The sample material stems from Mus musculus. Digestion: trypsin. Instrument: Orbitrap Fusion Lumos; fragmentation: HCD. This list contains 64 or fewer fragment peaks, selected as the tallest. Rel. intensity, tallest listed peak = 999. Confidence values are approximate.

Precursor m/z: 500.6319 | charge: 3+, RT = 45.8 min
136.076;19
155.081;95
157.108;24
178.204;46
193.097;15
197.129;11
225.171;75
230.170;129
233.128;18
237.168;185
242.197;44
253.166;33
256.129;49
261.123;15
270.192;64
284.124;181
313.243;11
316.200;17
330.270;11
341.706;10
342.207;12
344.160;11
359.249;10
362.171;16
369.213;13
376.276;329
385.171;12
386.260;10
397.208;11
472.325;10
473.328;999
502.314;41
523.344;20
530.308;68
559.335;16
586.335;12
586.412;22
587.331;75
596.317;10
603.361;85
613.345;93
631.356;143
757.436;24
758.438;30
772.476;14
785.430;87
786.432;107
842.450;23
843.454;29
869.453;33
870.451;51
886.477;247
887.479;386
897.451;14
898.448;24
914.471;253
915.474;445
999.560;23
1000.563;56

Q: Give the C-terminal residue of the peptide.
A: K, that is, lysine.

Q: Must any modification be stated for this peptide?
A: The answer is yes: a TMT 6/10/11-plex tag on K11.

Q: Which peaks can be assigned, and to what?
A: 376.276: y1+ +K[TMT6plex]; 473.328: y2+ +P; 237.168: y2++; 586.412: y3+ +I; 772.476: y5+ +GE; 270.192: b2+ +RI; 530.308: b4+ +PY; 631.356: b5+ +T; 785.430: b7+ +PG; 914.471: b8+ +E; 359.249: y1-NH3+; 253.166: b2-NH3+; 613.345: b5-H2O+; 897.451: b8-NH3+; 242.197: a2+; 502.314: a4+; 603.361: a5+; 757.436: a7+; 886.477: a8+; 155.081: internal-PG; 233.128: internal-PY-CO; 256.129: internal-TPG; 261.123: internal-PY; 284.124: internal-PGE; 344.160: internal-PYT-H2O; 362.171: internal-PYT; 385.171: internal-TPGE; 397.208: internal-PGEI; 136.076: imm. Y; 230.170: cleaved tag

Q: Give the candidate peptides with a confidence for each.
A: RIPYTPGEIPK[TMT6plex]
Match confidence: very high

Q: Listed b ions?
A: b2, b4, b5, b7 and b8.